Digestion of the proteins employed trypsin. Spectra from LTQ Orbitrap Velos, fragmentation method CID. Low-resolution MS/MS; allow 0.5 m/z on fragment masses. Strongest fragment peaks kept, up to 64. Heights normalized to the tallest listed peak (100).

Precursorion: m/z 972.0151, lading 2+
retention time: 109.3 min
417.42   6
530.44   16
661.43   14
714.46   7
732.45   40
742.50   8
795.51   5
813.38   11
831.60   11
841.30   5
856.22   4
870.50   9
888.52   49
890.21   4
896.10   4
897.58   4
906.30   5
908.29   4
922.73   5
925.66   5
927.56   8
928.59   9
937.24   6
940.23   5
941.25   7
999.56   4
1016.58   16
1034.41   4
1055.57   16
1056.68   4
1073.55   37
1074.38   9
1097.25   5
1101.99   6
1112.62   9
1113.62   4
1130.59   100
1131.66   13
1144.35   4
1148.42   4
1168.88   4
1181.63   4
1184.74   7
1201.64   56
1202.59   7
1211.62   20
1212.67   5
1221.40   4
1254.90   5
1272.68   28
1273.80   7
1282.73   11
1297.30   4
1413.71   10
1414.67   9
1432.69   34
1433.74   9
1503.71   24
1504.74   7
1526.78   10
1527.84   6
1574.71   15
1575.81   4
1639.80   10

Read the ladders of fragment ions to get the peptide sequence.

A neutral mass of 1942.016 Da follows from the precursor at m/z 972.0151 with charge 2+.

Starting from water plus a proton (19.018), the y series reads from the C-terminus:
y(n) 417.42: +398.40 = a gap of unknown composition
y(n) 530.44: +113.02 = L/I
y(n) 661.43: +130.99 = M
y(n) 732.45: +71.02 = A
y(n) 831.60: +99.15 = V
y(n) 888.52: +56.92 = G
y(n) 1016.58: +128.06 = K/Q
y(n) 1073.55: +56.97 = G
y(n) 1130.59: +57.04 = G
y(n) 1201.64: +71.05 = A
y(n) 1272.68: +71.04 = A
y(n) 1432.69: +160.01 = C(+57.02)
y(n) 1503.71: +71.02 = A
y(n) 1574.71: +71.00 = A
Mass difference, last y ion to MH+: 368.31 = a gap of unknown composition

b ions read from the N-terminal end; the starting point is a proton (1.007):
b(n) 742.50: +741.49 = a gap of unknown composition
b(n) 813.38: +70.88 = A
b(n) 870.50: +57.12 = G
b(n) 927.56: +57.06 = G
b(n) 1055.57: +128.01 = K/Q
b(n) 1211.62: +156.05 = tentatively R, or G + V, order unknown
b(n) 1282.73: +71.11 = A
b(n) 1413.71: +130.98 = M
b(n) 1526.78: +113.07 = L/I
b(n) 1639.80: +113.02 = L/I
What remains between the final b ion and the whole peptide (MH+, less water)? 285.21 = tentatively E + R, or V + W, order unknown

From these steps alone: [gap 368.31]AAC[Carbamidomethyl]AAGG(K/Q)GVAMLL[gap 285.21]. Each L may be isoleucine.

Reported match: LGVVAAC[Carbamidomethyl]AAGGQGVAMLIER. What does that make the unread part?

Gap 368.31 -> LGVV (368.242)
Gap 285.21 -> ER (285.144)
Total: 1942.013 Da calculated, 1942.016 Da from the precursor.

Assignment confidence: 0.99
Ions assigned:
| m/z | ion |
|---|---|
| 417.42 | y3 |
| 530.44 | y4 |
| 661.43 | y5 |
| 732.45 | y6 |
| 742.50 | b8 |
| 795.51 | b9-H2O |
| 813.38 | b9 |
| 831.60 | y7 |
| 870.50 | b10 |
| 888.52 | y8 |
| 927.56 | b11 |
| 999.56 | y9-NH3 |
| 1016.58 | y9 |
| 1055.57 | b12 |
| 1056.68 | b12 M+1 |
| 1073.55 | y10 |
| 1074.38 | y10 M+1 |
| 1112.62 | b13 or y11-H2O |
| 1130.59 | y11 |
| 1131.66 | y11 M+1 |
| 1201.64 | y12 |
| 1202.59 | y12 M+1 |
| 1211.62 | b14 |
| 1212.67 | b14 M+1 |
| 1272.68 | y13 |
| 1273.80 | y13 M+1 |
| 1282.73 | b15 |
| 1413.71 | b16 |
| 1432.69 | y14 |
| 1433.74 | y14 M+1 |
| 1503.71 | y15 |
| 1504.74 | y15 M+1 |
| 1526.78 | b17 |
| 1527.84 | b17 M+1 |
| 1574.71 | y16 |
| 1575.81 | y16 M+1 |
| 1639.80 | b18 |